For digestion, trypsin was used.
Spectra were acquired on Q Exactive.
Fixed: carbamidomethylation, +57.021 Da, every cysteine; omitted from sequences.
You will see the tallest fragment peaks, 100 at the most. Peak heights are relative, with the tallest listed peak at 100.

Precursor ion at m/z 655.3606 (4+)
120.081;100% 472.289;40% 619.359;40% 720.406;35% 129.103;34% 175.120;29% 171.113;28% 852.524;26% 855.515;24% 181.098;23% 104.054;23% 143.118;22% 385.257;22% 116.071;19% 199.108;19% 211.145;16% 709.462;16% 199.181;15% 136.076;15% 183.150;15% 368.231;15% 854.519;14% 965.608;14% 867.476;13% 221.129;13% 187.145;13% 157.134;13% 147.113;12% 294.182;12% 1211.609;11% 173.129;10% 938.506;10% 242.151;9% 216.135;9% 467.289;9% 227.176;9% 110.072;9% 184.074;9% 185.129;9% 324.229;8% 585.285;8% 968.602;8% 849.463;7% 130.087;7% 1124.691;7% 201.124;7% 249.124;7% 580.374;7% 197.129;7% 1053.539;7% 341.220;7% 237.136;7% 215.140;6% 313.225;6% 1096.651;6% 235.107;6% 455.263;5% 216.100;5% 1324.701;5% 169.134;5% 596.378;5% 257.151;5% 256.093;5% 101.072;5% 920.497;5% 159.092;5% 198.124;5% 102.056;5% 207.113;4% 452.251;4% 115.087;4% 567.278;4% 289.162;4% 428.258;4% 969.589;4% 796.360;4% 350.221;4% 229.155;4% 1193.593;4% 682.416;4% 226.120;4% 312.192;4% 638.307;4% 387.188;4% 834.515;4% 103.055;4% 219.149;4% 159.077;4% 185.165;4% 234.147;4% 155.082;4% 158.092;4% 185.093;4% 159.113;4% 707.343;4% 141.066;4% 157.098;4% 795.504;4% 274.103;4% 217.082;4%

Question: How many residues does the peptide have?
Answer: 24 residues long.

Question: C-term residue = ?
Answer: Arginine, i.e. R.

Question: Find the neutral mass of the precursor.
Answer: 2617.413 Da, which is the difference m/z − 1.00728 multiplied by 4.

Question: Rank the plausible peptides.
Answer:
1) GLSKPLLE[+14.0157]LMPTLGTDAFTFSPIR	90%

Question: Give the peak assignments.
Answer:
mz,ion
175.120,y1 +R
385.257,y3 +PI
472.289,y4 +S
619.359,y5 +F
720.406,y6 +T
867.476,y7 +F
938.506,y8 +A
1053.539,y9 +D
1211.609,y11 +GT
1324.701,y12 +L
171.113,b2 +GL
242.151,b5(2+) +SKP
596.378,b6 +L
709.462,b7 +L
852.524,b8 +E[+14.0157]
965.608,b9 +L
1096.651,b10 +M
158.092,y1-NH3
455.263,y4-NH3
849.463,y7-H2O
920.497,y8-H2O
1193.593,y11-H2O
368.231,b4-H2O
834.515,b8-H2O
143.118,a2
141.066,int. GT-H2O
157.098,int. SP-CO
159.077,int. GT
173.129,int. LS-CO
181.098,int. PT-H2O
183.150,int. PL-CO
185.093,int. SP
187.145,int. TL-CO
197.129,int. TL-H2O
198.124,int. SK-H2O
199.108,int. PT
199.181,int. LL-CO
201.124,int. LS
207.113,int. FS-CO
211.145,int. PL
215.140,int. TL
216.135,int. SK
217.082,int. TD
221.129,int. FT-CO
227.176,int. LL
229.155,int. LE[+14.0157]-CO
235.107,int. FS
249.124,int. FT
256.093,int. GTD-H2O
257.151,int. LE[+14.0157]
274.103,int. GTD
294.182,int. PTL-H2O
312.192,int. PTL
324.229,int. PLL
387.188,int. LGTD
467.289,int. PLLE[+14.0157]
580.374,int. PLLE[+14.0157]L
104.054,imm(M)
120.081,imm(F)

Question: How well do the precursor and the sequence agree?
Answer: The m/z calculates to 655.3620, so the error is -2.2 ppm.

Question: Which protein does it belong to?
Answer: Thiamine thiazole synthase (NCU06110, Q1K6I4), residues 35 to 58.

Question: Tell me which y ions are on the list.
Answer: y1, y3, y4, y5, y6, y7, y8, y9, y11 and y12.